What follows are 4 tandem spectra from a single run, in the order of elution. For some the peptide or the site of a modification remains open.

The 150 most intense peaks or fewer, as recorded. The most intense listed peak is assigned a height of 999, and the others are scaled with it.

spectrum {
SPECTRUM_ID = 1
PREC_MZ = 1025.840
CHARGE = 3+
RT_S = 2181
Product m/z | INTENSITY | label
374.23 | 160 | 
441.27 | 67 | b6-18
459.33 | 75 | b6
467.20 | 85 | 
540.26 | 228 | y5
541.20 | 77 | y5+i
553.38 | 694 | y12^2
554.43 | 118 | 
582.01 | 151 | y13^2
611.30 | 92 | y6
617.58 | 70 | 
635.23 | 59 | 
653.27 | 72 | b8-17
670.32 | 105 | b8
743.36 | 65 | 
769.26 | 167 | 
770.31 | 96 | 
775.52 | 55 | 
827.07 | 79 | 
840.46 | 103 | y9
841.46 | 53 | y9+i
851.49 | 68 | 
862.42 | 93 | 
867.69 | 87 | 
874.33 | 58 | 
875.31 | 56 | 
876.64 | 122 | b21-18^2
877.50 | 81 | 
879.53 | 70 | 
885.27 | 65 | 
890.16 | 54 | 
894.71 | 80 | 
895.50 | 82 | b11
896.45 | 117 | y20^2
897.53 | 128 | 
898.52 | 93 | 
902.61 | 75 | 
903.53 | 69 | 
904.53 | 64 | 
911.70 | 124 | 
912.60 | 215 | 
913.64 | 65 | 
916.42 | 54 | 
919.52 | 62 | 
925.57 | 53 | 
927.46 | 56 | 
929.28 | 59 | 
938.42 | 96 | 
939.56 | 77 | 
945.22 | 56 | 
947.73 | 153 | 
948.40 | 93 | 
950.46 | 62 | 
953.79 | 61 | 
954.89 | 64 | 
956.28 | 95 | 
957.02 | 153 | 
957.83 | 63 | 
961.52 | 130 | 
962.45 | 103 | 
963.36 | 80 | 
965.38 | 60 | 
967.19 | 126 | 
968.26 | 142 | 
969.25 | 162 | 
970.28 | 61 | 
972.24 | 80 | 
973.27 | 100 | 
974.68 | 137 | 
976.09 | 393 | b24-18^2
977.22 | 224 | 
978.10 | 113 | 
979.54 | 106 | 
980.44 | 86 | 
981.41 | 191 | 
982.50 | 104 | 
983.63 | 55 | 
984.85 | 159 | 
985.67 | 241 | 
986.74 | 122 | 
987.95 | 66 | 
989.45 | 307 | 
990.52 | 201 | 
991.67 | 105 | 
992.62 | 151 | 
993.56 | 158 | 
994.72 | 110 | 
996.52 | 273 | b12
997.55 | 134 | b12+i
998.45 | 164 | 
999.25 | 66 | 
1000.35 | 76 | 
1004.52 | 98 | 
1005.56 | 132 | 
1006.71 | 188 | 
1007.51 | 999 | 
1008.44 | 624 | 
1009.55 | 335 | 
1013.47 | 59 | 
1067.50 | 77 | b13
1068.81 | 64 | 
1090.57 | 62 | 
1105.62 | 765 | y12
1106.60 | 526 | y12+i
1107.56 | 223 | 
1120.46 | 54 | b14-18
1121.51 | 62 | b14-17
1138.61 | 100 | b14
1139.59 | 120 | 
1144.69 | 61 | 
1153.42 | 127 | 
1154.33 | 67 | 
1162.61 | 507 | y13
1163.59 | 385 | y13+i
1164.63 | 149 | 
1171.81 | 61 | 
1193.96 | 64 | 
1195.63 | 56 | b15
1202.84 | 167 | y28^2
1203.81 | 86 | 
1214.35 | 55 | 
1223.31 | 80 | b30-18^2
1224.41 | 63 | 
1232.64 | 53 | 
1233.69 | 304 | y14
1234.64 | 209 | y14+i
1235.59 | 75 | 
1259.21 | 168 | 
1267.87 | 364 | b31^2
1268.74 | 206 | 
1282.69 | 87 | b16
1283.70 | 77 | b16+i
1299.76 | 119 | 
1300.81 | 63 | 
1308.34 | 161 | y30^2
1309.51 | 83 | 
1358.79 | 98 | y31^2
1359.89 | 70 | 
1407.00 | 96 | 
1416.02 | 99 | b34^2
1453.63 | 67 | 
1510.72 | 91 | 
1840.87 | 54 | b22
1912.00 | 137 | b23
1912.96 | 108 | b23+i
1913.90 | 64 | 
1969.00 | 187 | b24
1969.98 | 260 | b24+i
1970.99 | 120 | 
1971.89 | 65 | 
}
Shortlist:
* ASGAATPNPGATAAGSGPTMTAAGPPAASAAPAQPK at M+2 (very strong, 99%)
Molecular formula: C129H209N39O46S; Calculated mass: 3072.4935 Da; Cleavages seen: 16 of 35; Source protein: protein-serine/threonine phosphatase (CHLRE_02g141250v5, A0A2K3E435); Residues the ladder does not order: A1-A5, P7-N8, P9-A11, G17-A22, P25-A27, A28-A30, P32-Q34, P35-K36

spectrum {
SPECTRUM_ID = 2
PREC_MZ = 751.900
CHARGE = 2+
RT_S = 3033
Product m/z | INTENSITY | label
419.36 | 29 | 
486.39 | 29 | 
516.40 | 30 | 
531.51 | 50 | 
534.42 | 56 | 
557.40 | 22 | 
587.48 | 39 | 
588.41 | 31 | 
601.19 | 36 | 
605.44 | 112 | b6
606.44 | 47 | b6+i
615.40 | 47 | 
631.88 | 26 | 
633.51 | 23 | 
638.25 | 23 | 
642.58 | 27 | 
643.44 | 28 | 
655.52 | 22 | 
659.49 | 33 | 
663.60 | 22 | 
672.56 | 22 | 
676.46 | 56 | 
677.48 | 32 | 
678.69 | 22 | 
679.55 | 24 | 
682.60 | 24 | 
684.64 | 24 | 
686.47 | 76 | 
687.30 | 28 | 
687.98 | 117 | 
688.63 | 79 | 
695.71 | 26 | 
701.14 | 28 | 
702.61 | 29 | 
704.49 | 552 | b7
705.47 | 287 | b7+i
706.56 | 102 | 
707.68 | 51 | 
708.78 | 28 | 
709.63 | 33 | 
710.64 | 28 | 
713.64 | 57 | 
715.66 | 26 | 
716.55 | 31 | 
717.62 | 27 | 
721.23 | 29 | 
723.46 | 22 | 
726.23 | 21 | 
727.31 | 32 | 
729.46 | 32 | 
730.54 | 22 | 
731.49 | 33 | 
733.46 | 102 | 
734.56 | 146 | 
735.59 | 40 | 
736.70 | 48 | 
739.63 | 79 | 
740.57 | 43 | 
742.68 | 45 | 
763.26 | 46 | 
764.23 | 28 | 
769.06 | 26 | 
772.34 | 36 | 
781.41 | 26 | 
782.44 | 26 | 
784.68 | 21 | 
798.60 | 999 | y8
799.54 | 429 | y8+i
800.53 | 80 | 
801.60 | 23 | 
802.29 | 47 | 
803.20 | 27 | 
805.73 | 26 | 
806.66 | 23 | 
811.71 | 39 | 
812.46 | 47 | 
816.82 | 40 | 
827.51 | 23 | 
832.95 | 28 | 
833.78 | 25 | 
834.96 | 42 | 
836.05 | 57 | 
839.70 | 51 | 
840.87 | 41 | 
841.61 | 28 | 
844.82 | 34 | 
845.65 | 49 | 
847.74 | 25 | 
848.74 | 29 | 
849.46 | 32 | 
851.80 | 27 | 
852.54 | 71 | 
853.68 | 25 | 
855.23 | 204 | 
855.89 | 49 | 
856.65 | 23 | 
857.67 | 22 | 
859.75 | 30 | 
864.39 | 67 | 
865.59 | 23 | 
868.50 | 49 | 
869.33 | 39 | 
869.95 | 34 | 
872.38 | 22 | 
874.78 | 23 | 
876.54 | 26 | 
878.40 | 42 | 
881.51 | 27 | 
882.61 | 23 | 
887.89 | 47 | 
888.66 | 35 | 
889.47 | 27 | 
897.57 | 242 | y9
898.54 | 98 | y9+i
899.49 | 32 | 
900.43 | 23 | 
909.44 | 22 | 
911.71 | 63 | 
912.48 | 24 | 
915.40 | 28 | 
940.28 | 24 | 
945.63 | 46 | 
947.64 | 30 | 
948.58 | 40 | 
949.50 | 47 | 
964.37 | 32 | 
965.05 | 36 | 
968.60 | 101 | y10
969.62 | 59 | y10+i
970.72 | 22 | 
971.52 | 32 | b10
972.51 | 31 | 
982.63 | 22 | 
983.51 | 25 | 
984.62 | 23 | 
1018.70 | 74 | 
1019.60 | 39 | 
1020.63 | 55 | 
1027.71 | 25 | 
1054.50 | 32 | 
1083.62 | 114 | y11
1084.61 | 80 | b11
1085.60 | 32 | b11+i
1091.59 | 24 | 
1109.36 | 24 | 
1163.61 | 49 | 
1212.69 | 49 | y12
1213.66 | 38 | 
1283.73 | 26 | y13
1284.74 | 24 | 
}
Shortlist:
* AFAEDAVPAVLEAAK at M+1 (very strong, 99%)
Molecular formula: C68H108N16O22; Calculated mass: 1500.7824 Da; Cleavages seen: 8 of 14; Source protein: Leucine--tRNA ligase (CHLRE_06g293582v5, A0A2K3DQF5); Residues the ladder does not order: A1-F2, P8-V10, E12-K15

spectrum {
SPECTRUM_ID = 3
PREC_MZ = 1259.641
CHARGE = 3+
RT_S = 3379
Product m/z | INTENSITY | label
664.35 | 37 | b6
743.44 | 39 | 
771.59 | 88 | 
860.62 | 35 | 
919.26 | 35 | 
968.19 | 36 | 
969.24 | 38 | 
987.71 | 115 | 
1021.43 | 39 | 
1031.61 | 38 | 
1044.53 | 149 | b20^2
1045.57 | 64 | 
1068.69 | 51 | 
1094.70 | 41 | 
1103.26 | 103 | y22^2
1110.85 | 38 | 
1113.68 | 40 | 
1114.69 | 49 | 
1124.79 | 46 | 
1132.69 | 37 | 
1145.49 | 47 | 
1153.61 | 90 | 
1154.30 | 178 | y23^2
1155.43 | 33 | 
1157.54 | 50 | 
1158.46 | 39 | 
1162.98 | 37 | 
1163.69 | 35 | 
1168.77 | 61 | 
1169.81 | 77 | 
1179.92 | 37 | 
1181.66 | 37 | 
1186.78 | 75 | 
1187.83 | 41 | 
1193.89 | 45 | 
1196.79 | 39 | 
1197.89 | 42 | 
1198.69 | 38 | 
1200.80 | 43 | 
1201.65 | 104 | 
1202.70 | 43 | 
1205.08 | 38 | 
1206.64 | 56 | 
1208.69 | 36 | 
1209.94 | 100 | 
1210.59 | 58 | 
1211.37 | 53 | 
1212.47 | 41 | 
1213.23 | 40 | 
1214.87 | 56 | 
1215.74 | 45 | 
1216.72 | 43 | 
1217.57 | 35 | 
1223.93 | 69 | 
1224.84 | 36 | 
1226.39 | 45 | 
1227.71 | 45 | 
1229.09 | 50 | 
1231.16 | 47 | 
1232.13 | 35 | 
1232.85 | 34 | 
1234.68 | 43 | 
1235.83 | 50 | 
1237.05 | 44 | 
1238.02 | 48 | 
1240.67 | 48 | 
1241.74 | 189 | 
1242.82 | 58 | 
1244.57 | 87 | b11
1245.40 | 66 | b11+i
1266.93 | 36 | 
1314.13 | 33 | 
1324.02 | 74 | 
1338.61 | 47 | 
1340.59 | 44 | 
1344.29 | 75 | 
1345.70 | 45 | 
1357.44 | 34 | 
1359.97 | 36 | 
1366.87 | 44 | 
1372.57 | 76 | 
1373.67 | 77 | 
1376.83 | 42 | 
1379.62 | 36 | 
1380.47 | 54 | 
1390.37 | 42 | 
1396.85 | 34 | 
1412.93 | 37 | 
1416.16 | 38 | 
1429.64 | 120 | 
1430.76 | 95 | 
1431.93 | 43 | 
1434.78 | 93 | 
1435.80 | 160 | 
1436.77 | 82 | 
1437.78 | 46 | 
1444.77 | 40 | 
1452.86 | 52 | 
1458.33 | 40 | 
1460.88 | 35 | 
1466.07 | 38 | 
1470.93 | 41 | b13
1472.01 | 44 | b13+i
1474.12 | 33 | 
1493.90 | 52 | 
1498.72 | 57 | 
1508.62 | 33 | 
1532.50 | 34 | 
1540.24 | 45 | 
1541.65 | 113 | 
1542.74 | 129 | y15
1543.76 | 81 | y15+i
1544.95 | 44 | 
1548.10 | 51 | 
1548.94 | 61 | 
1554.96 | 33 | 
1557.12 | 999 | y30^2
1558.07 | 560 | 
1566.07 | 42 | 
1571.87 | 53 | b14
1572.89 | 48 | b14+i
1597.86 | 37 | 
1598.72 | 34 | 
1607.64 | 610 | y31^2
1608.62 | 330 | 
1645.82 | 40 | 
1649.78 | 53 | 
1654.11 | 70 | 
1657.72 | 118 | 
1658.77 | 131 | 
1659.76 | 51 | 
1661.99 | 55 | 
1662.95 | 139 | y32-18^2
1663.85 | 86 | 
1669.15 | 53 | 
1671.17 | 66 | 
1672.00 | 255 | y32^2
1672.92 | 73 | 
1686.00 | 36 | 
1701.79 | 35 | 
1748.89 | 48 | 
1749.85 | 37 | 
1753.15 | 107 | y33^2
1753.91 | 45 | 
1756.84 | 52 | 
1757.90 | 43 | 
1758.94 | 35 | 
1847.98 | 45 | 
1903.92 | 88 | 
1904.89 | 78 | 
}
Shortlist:
* SALYQTPEQLILITGSSPSTFPSLSLPN[+0.9840]C[+57.0215]GSSAHSK (weak, 55%)
* SALYQTPEQLILITGSSPSTFPSLSLPNC[+57.0215]GSSAHSK at M+1 (very weak, 25%)
* SALYQTPEQ[+0.9840]LILITGSSPSTFPSLSLPNC[+57.0215]GSSAHSK (very weak, 10%)
The 1 Da shift has two readings: isotope or deamidation.
Source protein: SRCR domain-containing protein (CHLRE_02g099350v5, A0A2K3E279)

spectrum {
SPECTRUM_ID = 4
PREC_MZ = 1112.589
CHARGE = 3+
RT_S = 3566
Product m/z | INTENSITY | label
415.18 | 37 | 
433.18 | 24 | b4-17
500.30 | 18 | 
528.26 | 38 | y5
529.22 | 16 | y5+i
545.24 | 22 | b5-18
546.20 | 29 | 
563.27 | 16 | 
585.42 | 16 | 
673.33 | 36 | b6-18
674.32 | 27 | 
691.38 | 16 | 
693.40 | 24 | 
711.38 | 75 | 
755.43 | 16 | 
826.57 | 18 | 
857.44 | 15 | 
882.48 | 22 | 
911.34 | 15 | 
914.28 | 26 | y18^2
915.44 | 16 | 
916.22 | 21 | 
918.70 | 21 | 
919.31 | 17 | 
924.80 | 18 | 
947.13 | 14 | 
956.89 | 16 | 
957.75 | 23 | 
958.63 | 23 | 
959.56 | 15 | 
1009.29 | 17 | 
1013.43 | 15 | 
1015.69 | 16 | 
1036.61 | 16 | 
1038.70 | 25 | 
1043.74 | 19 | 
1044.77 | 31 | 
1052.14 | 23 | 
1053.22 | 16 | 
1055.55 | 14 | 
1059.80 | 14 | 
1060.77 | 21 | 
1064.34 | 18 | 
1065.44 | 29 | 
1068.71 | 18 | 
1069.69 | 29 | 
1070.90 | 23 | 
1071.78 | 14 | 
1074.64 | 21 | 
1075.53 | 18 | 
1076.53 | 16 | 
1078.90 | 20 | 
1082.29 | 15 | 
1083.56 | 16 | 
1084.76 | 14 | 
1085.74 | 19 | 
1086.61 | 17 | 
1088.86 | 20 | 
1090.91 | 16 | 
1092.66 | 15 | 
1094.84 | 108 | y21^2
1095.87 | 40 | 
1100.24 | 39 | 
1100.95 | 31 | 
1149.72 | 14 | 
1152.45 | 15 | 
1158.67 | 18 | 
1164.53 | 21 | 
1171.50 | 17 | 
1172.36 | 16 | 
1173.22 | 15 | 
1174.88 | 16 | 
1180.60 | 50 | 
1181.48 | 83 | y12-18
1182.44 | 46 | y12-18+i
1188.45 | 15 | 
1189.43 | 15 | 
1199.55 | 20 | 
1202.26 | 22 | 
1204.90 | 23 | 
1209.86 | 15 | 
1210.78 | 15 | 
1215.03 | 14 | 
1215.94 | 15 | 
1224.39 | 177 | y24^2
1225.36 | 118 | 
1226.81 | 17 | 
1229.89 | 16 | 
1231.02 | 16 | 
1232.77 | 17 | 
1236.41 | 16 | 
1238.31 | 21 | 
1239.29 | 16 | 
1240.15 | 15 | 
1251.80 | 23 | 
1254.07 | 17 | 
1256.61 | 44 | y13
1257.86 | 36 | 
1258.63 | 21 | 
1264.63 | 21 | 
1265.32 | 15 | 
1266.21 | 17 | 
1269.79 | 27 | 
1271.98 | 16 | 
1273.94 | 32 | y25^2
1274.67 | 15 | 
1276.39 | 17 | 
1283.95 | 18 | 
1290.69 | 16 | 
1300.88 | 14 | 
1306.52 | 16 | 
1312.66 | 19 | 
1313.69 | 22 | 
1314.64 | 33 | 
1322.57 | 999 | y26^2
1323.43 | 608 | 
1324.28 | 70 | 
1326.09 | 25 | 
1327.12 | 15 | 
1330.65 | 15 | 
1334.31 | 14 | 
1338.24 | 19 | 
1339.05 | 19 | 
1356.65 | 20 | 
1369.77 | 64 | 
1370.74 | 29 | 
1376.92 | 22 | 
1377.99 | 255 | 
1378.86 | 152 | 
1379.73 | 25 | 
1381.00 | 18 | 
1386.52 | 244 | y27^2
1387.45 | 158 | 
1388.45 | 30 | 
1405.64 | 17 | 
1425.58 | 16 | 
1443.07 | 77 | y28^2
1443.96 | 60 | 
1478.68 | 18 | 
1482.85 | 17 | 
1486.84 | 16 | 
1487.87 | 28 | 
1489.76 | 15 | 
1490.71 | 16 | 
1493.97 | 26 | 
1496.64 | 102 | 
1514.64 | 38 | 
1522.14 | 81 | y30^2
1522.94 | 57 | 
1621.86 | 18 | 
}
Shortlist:
* QYGTIQPVSGDTFILNITEGEIMAGLGGPVKK at M+2 (strong, 95%)
Molecular formula: C149H241N37O47S; Calculated mass: 3332.7326 Da; Cleavages seen: 10 of 31; Source protein: Plastid lipid-associated protein/fibrillin conserved domain-containing protein (CHLRE_07g325736v5, A0A2K3DJF7); Residues the ladder does not order: Q1-Y2, G3-T4, S9-D11, T12-I14, L15-E19, G20-G27, G28-K32

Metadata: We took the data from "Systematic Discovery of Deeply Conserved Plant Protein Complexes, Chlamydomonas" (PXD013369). Taxon: Chlamydomonas reinhardtii. The sample: run type: fraction series; material: whole cells; fraction: 50. The digest was prepared with trypsin. Fragmentation | CID. Fragment tolerance: 0.5 m/z.